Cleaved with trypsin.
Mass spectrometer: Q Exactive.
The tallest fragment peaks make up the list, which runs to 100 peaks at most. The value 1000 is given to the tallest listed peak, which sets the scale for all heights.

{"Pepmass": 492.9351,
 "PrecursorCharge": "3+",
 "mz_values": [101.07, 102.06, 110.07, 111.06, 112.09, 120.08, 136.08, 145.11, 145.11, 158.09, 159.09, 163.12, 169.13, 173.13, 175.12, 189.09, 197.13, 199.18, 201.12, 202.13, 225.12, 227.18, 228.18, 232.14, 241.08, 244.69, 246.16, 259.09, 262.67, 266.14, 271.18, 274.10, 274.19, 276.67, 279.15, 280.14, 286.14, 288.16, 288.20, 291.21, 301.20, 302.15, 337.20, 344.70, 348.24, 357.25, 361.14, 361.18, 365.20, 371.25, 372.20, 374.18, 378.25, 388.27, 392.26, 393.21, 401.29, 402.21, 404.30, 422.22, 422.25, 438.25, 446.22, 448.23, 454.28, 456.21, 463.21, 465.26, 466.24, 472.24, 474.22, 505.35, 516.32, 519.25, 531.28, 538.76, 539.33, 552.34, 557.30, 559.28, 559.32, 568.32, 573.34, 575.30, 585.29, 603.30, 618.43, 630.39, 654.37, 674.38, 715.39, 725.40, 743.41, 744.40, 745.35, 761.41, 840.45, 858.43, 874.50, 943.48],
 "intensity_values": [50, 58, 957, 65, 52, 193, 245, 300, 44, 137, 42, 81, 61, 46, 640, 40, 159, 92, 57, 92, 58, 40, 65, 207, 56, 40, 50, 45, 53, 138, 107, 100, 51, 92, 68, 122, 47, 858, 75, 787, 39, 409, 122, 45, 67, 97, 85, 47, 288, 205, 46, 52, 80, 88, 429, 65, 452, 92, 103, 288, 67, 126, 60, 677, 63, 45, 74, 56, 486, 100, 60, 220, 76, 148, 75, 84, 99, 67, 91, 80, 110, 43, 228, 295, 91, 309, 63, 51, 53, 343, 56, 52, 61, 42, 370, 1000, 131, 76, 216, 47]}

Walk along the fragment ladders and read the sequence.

Since the precursor at m/z 492.9351 has charge 3+, its neutral mass is 1475.783 Da.

y series from the C-terminal end, starting value H2O + H+ (19.018):
y1 175.12: +156.10 = R
y2 288.20: +113.08 = L/I
y3 401.29: +113.09 = L/I
y4 516.32: +115.03 = D
y5 573.34: +57.02 = G
y6 674.38: +101.04 = T
y7 761.41: +87.03 = S
y8 874.50: +113.09 = L/I
Subtracting the last y ion from MH+: 602.29 = a gap that this step does not resolve

For the b series, read from the N-terminus and start from a proton (1.007):
b1 202.13: +201.12 = G with the terminal +144.10
b2 365.20: +163.07 = Y
b3 466.24: +101.04 = T
b4 603.30: +137.06 = H

The matched peptide is [iTRAQ4plex]-GYTHLSTGDLLR, calculated mass 1475.785 Da. Telling L from I takes more than these masses.

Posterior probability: 99%
Identified fragments:
175.12,y1
288.20,y2
401.29,y3
516.32,y4
573.34,y5
674.38,y6
761.41,y7
874.50,y8
202.13,b1
365.20,b2
466.24,b3
603.30,b4
302.15,b4++
402.21,b6++
538.76,b9++
158.09,y1-NH3
271.18,y2-NH3
743.41,y7-H2O
744.40,y7-NH3
448.23,b3-H2O
585.29,b4-H2O
393.21,b6-H2O++
943.48,b8-H2O
472.24,b8-H2O++
337.20,a2
438.25,a3
575.30,a4
173.13,internal-LS-CO
189.09,internal-ST
199.18,internal-LL-CO
201.12,internal-LS
227.18,internal-LL
274.10,internal-TGD
286.14,internal-GDL
361.14,internal-STGD
110.07,imm. H
112.09,imm. R-NH3
136.08,imm. Y
145.11,whole tag